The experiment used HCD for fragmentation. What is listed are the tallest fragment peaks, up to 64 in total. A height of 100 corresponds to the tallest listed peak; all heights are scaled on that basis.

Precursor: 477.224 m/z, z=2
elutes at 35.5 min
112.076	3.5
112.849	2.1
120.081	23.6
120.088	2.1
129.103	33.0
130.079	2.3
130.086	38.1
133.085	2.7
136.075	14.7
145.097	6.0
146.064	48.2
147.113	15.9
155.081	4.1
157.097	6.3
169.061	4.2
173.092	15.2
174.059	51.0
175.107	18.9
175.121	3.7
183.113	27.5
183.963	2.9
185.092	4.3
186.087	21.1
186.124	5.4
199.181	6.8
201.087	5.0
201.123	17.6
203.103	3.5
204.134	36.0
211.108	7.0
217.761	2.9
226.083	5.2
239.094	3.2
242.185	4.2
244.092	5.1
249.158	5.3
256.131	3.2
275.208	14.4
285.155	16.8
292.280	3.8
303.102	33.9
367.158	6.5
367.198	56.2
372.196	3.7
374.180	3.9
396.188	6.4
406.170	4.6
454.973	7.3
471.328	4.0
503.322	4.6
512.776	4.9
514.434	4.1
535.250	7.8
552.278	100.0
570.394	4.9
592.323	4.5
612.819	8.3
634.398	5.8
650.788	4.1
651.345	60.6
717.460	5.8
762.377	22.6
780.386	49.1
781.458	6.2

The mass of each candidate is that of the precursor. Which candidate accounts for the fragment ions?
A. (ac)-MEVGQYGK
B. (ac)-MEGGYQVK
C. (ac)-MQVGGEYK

Candidate A, (ac)-MEVGQYGK. Match counts for b and y ions: 8 for A, 5 for B and 3 for C.

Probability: 0.99
Peak annotations: 552.28 [y5] | 651.35 [y6] | 367.20 [y3] | 174.06 [b1] | 780.39 [y7] | 146.06 [a1] | 130.09 [y1-NH3] | 204.13 [y2] | 303.10 [b2] | 129.10 [y1-H2O] | 762.38 [y7-H2O] | 186.09 [internal-GQ] | 285.16 [internal-VGQ] | 147.11 [y1] | 136.08 [imm(Y)] | 535.25 [y5-NH3] | 157.10 [internal-VG] | 186.12 [y2-H2O] | 406.17 [internal-GQYG] | 374.18 [a3]